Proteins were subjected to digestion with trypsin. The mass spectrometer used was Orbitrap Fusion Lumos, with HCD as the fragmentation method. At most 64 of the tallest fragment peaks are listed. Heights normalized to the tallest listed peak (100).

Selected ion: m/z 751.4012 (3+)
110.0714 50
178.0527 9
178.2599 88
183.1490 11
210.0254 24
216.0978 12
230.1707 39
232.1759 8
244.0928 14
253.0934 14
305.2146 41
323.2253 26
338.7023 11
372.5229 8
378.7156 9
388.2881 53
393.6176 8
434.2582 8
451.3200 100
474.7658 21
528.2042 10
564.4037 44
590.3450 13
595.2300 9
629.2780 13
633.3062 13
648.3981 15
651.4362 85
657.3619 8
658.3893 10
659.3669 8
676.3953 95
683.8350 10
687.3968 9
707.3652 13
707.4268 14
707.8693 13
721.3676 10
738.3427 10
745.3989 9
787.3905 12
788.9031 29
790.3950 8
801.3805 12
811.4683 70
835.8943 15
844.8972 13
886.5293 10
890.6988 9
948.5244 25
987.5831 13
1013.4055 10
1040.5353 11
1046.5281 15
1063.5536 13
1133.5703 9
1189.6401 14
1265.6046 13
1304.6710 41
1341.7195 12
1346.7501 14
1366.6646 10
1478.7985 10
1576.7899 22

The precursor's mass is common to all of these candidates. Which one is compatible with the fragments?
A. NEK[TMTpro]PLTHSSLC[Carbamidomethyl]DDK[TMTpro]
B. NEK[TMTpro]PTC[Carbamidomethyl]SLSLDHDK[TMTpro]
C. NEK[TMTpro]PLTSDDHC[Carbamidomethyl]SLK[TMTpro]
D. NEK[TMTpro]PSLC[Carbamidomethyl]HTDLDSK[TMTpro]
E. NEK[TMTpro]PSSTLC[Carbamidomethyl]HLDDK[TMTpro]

Option: C; peptide: NEK[TMTpro]PLTSDDHC[Carbamidomethyl]SLK[TMTpro].

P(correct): 99%
Peaks accounted for:
- y1+, 451.32
- y2+, 564.40
- y3+, 651.44
- y4+, 811.47
- y5+, 948.52
- y5++, 474.77
- y6+, 1063.55
- y8+, 1265.60
- y8++, 633.31
- y9+, 1366.66
- y9++, 683.84
- y11+, 1576.79
- y11++, 788.90
- b2+, 244.09
- b3+, 676.40
- b3++, 338.70
- b5+, 886.53
- b6+, 987.58
- b8+, 1189.64
- b9+, 1304.67
- b10++, 721.37
- b11++, 801.38
- b12++, 844.90
- y6-NH3+, 1046.53
- b3-H2O+, 658.39
- b3-NH3+, 659.37
- b4-NH3++, 378.72
- b12-H2O++, 835.89
- a2+, 216.10
- a3+, 648.40
- p-H2O+++, 745.40
- internal DH, 253.09
- internal PLTSDD, 629.28
- imm. H, 110.07
- tag ion, 305.21